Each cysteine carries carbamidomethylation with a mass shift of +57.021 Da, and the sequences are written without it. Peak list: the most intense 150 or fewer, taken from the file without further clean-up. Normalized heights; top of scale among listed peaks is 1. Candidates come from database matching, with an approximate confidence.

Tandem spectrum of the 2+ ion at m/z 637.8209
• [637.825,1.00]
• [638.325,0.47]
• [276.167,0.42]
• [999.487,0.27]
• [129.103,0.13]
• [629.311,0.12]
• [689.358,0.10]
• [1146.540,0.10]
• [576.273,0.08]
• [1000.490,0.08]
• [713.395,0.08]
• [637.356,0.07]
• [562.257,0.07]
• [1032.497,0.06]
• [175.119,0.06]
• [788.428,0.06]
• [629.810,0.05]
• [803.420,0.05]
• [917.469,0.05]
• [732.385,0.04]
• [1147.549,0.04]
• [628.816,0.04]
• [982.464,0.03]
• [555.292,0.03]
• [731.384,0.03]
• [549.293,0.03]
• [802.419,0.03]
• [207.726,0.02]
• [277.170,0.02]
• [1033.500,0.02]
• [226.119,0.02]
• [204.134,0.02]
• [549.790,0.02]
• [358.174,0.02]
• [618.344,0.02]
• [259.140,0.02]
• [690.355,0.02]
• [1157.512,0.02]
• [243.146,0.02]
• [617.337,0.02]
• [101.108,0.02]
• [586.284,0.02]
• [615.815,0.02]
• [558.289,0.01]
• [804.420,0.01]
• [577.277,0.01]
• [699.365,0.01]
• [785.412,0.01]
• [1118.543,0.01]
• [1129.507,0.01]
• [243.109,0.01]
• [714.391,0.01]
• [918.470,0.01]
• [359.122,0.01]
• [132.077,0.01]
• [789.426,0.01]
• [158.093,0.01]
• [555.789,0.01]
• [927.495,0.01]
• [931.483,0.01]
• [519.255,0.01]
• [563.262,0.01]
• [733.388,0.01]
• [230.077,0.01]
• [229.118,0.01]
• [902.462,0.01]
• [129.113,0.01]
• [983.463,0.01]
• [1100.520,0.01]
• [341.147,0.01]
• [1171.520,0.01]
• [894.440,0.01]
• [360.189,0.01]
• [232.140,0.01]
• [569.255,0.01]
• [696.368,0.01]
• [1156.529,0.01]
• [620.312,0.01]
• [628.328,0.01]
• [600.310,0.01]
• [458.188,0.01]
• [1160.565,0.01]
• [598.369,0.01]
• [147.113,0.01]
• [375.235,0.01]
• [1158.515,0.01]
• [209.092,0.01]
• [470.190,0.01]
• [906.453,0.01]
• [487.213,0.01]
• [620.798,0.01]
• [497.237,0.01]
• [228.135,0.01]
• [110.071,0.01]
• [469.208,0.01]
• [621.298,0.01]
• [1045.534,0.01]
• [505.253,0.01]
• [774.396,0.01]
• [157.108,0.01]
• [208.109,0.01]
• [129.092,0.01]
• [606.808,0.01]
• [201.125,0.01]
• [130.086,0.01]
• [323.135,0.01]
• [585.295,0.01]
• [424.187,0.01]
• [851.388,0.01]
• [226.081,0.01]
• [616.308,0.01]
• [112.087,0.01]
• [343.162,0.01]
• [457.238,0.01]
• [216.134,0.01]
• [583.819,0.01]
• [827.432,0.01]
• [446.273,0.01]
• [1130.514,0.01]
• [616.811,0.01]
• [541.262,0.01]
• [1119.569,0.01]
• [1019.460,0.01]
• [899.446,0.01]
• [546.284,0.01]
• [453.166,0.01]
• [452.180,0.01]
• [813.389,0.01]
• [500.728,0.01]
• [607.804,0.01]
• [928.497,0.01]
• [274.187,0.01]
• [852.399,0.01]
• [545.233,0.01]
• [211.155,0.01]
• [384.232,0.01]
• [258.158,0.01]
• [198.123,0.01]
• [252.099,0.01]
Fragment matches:
- a1, 101.11
- immonium R-NH3, 112.09
- immonium R, 129.11
- y1-H2O, 157.11
- y1-NH3, 158.09
- y1, 175.12
- int EV-CO, 201.13
- b2-NH3, 226.12
- int EV, 229.12
- int ND, 230.08
- b2, 243.15
- y2-H2O, 258.16
- y2-NH3, 259.14
- y2, 276.17
- y2 M+1, 277.17
- b3-NH3, 341.15
- b3, 358.17
- int NDE, 359.12
- int NDEV, 458.19
- b4-H2O, 469.21
- b4-NH3, 470.19
- b4, 487.21
- y4, 519.26
- a5, 558.29
- b5-NH3, 569.26
- y5, 576.27
- y5 M+1, 577.28
- b5, 586.28
- precursor-H2O(2+), 628.82
- precursor-NH3(2+), 629.31
- precursor-NH3(2+) M+1, 629.81
- precursor(2+), 637.83
- precursor(2+) M+1, 638.33
- y6, 689.36
- y6 M+1, 690.36
- b6, 699.37
- y7, 788.43
- y7 M+1, 789.43
- y8, 917.47
- y8 M+1, 918.47
- y9, 1032.50
- y9 M+1, 1033.50
- b10, 1100.52
- y10-NH3, 1129.51
- y10-NH3 M+1, 1130.51
- y10, 1146.54
- y10 M+1, 1147.55
Putative peptide: KNDEVIGNETR
Certainty: 99%
Runners-up: none found
Calculated monoisotopic mass: 1273.6262 Da | Precursor mass error: +0.8 ppm | Cleavages seen: 9 of 10 | Precursor neutral mass: 1273.627 Da

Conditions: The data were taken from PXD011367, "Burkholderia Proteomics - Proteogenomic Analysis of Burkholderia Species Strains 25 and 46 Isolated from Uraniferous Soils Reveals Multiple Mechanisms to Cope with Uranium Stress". Species: Burkholderia sp. H5.7(2011). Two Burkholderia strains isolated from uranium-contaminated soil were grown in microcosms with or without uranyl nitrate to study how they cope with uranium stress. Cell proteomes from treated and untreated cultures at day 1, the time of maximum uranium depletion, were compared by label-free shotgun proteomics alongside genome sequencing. Recorded for this sample: strain: SRS-46; genome: SAMN08567954; material: cells; treatment: untreated (no uranium); dose: 0 µM uranium; time: 1 day; medium: 4 M medium with 0.04% yeast extract. The enzyme used for digestion was trypsin. The mass spectrometer was Q Exactive.